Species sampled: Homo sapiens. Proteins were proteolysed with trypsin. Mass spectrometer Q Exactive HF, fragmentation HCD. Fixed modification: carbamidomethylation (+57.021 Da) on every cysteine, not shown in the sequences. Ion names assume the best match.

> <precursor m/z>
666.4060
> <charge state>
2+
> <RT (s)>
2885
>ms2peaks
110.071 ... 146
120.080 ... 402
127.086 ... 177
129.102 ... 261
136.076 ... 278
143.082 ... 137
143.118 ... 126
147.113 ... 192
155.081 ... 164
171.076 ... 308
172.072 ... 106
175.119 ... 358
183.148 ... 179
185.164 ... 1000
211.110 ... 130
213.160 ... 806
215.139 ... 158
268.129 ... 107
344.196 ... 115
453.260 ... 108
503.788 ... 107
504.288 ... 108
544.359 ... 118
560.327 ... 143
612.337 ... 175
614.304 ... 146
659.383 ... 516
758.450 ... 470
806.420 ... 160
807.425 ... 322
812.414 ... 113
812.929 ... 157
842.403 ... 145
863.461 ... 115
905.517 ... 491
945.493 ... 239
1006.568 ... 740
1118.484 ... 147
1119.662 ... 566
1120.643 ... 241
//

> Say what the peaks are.
147.113 [y1], 544.359 [y4], 659.383 [y5], 758.450 [y6], 905.517 [y7], 453.260 [y7^2], 1006.568 [y8], 503.788 [y8^2], 1119.662 [y9], 560.327 [y9^2], 213.160 [b2], 129.102 [y1-H2O], 185.164 [a2], 215.139 [int LT], 120.080 [F immonium], 504.288 [y8^2+i]

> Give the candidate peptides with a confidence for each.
{"LVLTFVDRLQK": "99%"}

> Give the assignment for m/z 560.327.
Identity of m/z 560.327: y9^2 - the last 9 residues (LTFVDRLQK), charge 2+.

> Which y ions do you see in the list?
y1, y4, y5, y6, y7, y8 and y9.